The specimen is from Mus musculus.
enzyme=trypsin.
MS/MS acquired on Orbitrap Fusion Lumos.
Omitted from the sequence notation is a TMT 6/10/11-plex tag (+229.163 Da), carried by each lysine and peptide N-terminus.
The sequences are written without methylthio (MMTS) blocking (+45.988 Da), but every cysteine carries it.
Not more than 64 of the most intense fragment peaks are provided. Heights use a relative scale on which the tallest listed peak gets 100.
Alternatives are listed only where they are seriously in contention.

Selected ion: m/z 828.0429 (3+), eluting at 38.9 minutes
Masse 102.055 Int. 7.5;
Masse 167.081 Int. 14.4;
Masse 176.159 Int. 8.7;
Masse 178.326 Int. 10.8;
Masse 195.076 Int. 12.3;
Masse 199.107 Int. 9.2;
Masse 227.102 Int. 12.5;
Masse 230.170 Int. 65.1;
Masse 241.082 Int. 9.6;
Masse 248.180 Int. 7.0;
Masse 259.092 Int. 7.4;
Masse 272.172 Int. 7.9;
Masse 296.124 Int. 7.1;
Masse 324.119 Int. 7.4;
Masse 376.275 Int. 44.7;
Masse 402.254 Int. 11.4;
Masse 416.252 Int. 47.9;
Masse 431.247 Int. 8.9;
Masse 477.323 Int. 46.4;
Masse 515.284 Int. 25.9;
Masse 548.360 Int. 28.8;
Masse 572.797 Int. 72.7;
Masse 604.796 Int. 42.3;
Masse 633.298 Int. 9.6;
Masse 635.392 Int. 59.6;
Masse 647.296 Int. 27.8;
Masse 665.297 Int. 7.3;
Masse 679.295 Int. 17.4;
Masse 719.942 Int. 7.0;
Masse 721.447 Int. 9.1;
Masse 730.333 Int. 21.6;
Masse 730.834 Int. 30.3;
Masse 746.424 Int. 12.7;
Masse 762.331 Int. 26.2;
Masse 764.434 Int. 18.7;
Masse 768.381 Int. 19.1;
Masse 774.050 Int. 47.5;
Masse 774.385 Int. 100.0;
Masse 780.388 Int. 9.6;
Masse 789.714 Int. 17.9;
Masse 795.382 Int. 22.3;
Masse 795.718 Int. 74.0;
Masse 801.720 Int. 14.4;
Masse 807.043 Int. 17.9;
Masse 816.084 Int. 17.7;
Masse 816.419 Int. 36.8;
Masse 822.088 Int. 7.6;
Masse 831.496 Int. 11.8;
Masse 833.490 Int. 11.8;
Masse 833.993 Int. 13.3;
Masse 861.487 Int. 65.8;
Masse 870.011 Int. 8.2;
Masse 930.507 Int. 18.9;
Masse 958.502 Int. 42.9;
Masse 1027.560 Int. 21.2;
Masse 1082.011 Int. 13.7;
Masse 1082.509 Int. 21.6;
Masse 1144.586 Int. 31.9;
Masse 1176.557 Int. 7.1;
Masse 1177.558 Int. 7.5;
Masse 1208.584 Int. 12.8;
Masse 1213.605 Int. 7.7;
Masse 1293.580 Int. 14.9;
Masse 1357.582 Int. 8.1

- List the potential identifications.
  KEDM[+15.9949]DDCPS[+79.9663]PESATK (confident, 99%)

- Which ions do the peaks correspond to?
  y1 = 376.275; y2 = 477.323; y3 = 548.360; y4 = 635.392; y5 = 764.434; y6 = 861.487; y6^2 = 431.247; b3 = 831.496; b3^2 = 416.252; b6 = 1208.584; b6^2 = 604.796; b7 = 1357.582; b7^2 = 679.295; y5-H2O = 746.424; y7-H3PO4 = 930.507; y8-H3PO4 = 1027.560; y9-H3PO4 = 1176.557; b6-CH4SO = 1144.586; b7-CH4SO = 1293.580; b9-H3PO4^2 = 762.331; p-H3PO4^3 = 795.382; imm. E = 102.055; tag ion = 230.170; y9-H3PO4 iso1 = 1177.558

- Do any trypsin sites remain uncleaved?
  The count is 1, after K1.